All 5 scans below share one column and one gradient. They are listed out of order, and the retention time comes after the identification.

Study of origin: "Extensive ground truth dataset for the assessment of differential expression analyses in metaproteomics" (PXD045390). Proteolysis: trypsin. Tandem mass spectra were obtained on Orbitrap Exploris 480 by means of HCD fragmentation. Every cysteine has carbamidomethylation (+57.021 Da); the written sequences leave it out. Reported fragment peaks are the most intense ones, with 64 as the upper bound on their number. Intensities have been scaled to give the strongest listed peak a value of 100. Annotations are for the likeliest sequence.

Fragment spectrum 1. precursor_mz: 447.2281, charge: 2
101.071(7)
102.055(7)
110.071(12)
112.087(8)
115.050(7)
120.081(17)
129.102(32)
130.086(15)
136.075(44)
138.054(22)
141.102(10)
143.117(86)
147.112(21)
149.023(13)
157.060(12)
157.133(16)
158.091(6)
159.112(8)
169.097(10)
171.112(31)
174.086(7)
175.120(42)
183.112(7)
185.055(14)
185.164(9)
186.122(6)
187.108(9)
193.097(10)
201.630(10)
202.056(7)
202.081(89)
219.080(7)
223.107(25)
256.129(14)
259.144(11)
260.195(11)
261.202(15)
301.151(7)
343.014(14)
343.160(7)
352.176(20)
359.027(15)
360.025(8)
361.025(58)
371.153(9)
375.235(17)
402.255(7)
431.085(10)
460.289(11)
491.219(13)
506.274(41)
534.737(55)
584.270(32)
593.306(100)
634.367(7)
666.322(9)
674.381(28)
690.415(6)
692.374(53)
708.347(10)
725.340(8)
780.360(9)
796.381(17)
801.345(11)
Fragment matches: 112.09: immonium R-NH3, 158.09: y1-NH3, 174.09: a2, 175.12: y1, 185.06: b2-NH3, 202.08: b2, 301.15: b3, 371.15: b4-NH3, 375.24: y3, 506.27: y4, 593.31: y5, 692.37: y6
Candidate sequences: {"SNVSMSLR": "99%"}
Eluted at 48.7 min

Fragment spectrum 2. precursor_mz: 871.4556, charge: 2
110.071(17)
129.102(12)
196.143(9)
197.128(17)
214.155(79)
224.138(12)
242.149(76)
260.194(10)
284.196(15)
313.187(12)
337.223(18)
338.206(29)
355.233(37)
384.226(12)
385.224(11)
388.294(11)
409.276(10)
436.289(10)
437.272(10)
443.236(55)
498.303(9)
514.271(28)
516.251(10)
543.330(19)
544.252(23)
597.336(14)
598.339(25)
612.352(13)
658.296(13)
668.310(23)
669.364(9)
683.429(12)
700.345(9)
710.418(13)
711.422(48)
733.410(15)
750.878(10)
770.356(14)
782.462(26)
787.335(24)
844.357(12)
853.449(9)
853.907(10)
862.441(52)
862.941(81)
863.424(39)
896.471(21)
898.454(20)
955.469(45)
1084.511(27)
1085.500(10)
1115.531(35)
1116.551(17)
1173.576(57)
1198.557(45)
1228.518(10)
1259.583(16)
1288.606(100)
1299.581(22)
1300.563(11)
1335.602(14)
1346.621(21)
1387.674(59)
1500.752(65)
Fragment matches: 129.10: y1-H2O, 214.16: a2, 224.14: b2-H2O, 242.15: b2, 260.19: y2, 337.22: b3-H2O, 338.21: b3-NH3, 355.23: b3, 388.29: y3, 436.29: b4-H2O, 437.27: b4-NH3, 733.41: y6, 750.88: y13++, 862.44: p-H2O++, 862.94: p-NH3++, 896.47: y7, 1116.55: y9, 1173.58: y10, 1288.61: y11, 1387.67: y12, 1500.75: y13
Candidate sequences: {"QILVDGGYYTEDKLK": "99%"}
Probable second peptide in the scan: AVILSGSPASTVDEGSPR/2 at m/z 871.95, with 284.20: b3, 1115.53: y11, 1259.58: y13, 1346.62: y14
Eluted at 74.1 min

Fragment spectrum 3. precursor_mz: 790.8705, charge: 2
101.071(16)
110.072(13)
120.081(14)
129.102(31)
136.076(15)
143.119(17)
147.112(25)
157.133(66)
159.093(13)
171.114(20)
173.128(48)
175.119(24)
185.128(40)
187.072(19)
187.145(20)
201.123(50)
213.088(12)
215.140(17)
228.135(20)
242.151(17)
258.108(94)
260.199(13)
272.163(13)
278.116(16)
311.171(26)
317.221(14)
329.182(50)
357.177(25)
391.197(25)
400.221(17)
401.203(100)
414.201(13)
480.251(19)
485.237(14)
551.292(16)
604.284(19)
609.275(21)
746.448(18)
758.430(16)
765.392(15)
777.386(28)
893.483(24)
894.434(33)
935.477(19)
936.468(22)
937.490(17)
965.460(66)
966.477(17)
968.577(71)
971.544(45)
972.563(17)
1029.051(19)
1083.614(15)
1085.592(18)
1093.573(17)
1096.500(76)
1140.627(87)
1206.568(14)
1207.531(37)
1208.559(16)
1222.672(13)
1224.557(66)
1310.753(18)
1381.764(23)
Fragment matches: 101.07: immonium Q, 129.10: y1-H2O, 147.11: y1, 187.07: b2, 258.11: b3, 357.18: b4, 414.20: internal-DAVQ, 480.25: y4, 485.24: b5, 551.29: y5, 765.39: y7, 894.43: y8, 965.46: y9, 1096.50: y10, 1206.57: y11-H2O, 1207.53: y11-NH3, 1224.56: y11
Candidate sequences: {"ADAVQMAEDVATMTK": "99%"}
Probable second peptide in the scan: TVAGIGDPAELQLVAK/2 at m/z 791.45, with 201.12: b2, 272.16: b3, 317.22: y3, 329.18: b4, 968.58: y9, 1083.61: y10, 1140.63: y11, 1381.76: y14
Eluted at 100.4 min

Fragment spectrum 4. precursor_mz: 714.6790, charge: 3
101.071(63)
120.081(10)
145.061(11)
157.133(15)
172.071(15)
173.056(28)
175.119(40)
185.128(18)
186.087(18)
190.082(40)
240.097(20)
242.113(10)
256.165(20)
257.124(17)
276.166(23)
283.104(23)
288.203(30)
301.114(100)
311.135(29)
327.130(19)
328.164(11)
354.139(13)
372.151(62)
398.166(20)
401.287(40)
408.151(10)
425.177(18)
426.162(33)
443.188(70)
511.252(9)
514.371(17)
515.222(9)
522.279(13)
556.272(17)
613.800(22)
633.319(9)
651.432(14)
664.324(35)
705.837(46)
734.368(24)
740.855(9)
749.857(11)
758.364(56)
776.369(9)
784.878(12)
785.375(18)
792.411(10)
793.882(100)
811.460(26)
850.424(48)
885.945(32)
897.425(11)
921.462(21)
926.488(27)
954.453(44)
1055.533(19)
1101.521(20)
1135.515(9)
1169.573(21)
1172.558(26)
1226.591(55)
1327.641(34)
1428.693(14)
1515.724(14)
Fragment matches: 101.07: immonium Q, 145.06: a2, 157.13: internal-AI-CO, 172.07: internal-GN, 173.06: b2, 175.12: y1, 185.13: internal-AI, 186.09: internal-GQ, 256.17: internal-AAI, 283.10: b3-H2O, 288.20: y2, 301.11: b3, 354.14: b4-H2O, 372.15: b4, 401.29: y3, 425.18: b5-H2O, 426.16: b5-NH3, 443.19: b5, 514.37: y4, 556.27: b6, 613.80: y10++, 651.43: y5, 664.32: y11++, 705.84: y12-H2O++, 749.86: y13-NH3++, 758.36: y13++, 784.88: y14-H2O++, 785.38: y14-NH3++, 793.88: y14++, 811.46: y6, 850.42: y15++, 885.95: y16++, 921.46: y17++, 926.49: y7, 1055.53: y8, 1169.57: y9, 1226.59: y10, 1327.64: y11, 1428.69: y12, 1515.72: y13
Candidate sequences: {"DGQAAIASTTGNEDCHIILR": "99%"}
Probable second peptide in the scan: QQAFGYTLEDTR/2 at m/z 714.84, with 257.12: b2, 276.17: y2, 328.16: b3, 633.32: y5, 734.37: y6, 897.43: y7, 954.45: y8, 1101.52: y9, 1172.56: y10
Eluted at 74.0 min

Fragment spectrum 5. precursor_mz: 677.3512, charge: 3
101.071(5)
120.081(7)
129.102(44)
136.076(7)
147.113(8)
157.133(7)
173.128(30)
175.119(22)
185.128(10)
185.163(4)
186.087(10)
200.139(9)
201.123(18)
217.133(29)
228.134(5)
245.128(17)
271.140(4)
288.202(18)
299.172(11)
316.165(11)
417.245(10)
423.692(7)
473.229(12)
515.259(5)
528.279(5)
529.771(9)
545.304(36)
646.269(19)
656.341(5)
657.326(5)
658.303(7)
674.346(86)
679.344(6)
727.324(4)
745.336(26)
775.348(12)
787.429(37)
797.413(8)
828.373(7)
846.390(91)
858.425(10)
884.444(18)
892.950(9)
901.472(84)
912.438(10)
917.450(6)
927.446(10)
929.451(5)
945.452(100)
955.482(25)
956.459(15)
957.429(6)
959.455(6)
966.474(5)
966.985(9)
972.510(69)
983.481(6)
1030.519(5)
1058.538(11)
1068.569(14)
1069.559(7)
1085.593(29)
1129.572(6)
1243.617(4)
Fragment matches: 101.07: immonium Q, 157.13: internal-LA-CO, 173.13: a2, 175.12: y1, 185.13: internal-LA, 186.09: internal-AN, 200.14: internal-NL-CO, 201.12: b2, 228.13: internal-NL, 288.20: y2, 299.17: internal-LAN, 417.25: y3, 423.69: b8++, 473.23: b9++, 528.28: y4-NH3, 529.77: b10++, 545.30: y4, 656.34: y5-H2O, 674.35: y5, 775.35: b7, 787.43: y6, 828.37: b8-H2O, 846.39: b8, 884.44: y7-NH3, 901.47: y7, 917.45: a9, 927.45: b9-H2O, 945.45: b9, 955.48: y8-NH3, 972.51: y8, 1058.54: b10, 1068.57: y9-NH3, 1085.59: y9, 1129.57: b11, 1243.62: b12
Candidate sequences: {"TVSKDDEAVLANLEQELR": "99%"}
Eluted at 101.2 min